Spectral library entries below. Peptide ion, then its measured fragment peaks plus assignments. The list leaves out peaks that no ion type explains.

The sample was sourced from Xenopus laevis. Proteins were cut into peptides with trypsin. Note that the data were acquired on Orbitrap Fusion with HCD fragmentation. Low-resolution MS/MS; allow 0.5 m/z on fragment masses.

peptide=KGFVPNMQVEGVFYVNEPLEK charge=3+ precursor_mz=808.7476
-----
120.25 55 = imm(F);
129.13 90 = y1-H2O;
136.04 98 = imm(Y);
147.12 59 = y1;
315.15 24 = b3-H2O;
333.36 23 = b3;
389.23 58 = y3;
414.27 33 = b4-H2O;
432.20 66 = b4;
486.27 100 = y4;
487.23 36 = y4 isotope;
529.17 31 = b5;
644.00 49 = b12²⁺;
712.25 62 = y12²⁺;
774.38 77 = b7;
828.51 54 = y7;
1001.66 44 = b9;
1187.71 39 = b11;
1286.59 27 = b12;
1294.62 27 = y11;
1895.73 6 = y16
-----
Estimated confidence: 99%

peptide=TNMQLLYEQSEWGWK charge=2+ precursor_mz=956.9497
-----
129.10 59 = y1-H2O;
136.07 41 = imm(Y);
147.03 30 = y1;
159.10 32 = imm(W);
216.12 93 = b2;
333.30 15 = y2;
347.08 35 = b3;
373.13 29 = y3-NH3;
390.21 41 = y3;
458.14 25 = b4-NH3;
475.15 32 = b4;
571.27 28 = b5-NH3;
576.29 48 = y4;
588.20 32 = b5;
683.37 15 = b6-H2O;
684.43 25 = b6-NH3;
701.33 25 = b6;
705.33 14 = y5;
792.37 32 = y6;
793.29 21 = y6 isotope;
847.31 15 = b7-NH3;
864.39 16 = b7;
903.37 17 = y7-NH3;
920.48 43 = y7;
921.44 26 = y7 isotope;
1049.39 47 = y8;
1050.44 37 = y8 isotope;
1212.50 100 = y9;
1213.52 81 = y9 isotope;
1308.58 10 = y10-NH3;
1325.58 71 = y10;
1438.65 38 = y11;
1566.80 10 = y12;
1567.72 10 = y12 isotope
-----
Estimated confidence: 99%